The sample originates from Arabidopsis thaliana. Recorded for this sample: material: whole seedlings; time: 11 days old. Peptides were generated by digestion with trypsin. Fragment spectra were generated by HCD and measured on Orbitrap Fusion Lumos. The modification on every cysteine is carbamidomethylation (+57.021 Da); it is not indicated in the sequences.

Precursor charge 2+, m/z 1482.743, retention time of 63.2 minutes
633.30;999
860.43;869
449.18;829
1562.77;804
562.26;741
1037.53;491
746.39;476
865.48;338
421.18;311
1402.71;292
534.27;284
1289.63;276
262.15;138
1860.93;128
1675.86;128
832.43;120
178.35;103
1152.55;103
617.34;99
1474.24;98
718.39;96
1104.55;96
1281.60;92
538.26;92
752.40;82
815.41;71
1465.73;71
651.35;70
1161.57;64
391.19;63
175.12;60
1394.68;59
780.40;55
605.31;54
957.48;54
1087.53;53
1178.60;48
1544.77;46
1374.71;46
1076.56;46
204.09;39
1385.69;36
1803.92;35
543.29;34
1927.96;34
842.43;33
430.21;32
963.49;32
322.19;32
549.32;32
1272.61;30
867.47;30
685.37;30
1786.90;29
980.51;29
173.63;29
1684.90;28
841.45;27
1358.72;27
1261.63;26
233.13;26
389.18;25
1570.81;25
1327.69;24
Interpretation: [-17.0265]-QEAHLALNPFGQIPALEDGDLTLFESR
Probability correct: 0.99
Lower-ranked matches: none in contention
Formula: C133H202N34O43; Theoretical neutral mass: 2963.4665 Da; Intensity explained: 91%; Bonds covered: 22 of 26; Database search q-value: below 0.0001; Neutral mass: 2963.471 Da
Peak identities:
175.12  y1
262.15  y2
322.19  int. AHL
391.19  y3
421.18  a4
430.21  int. PFGQ
449.18  b4
534.27  a5
538.26  y4
543.29  int. PFGQI
562.26  b5
605.31  a6
633.30  b6
651.35  y5
718.39  a7
746.39  b7
752.40  y6
832.43  a8
860.43  b8
865.48  y7
957.48  b9
980.51  y8
1037.53  y9
1076.56  a10
1087.53  b10-NH3
1104.55  b10
1152.55  y10
1161.57  b11
1261.63  a12
1272.61  b12-NH3
1281.60  y11
1289.63  b12
1374.71  a13
1385.69  b13-NH3
1394.68  y12
1402.71  b13
1474.24  precursor-NH3^2+
1544.77  y14-H2O
1562.77  y14
1570.81  b15
1675.86  y15
1786.90  y16-NH3
1803.92  y16
1860.93  y17
1927.96  b18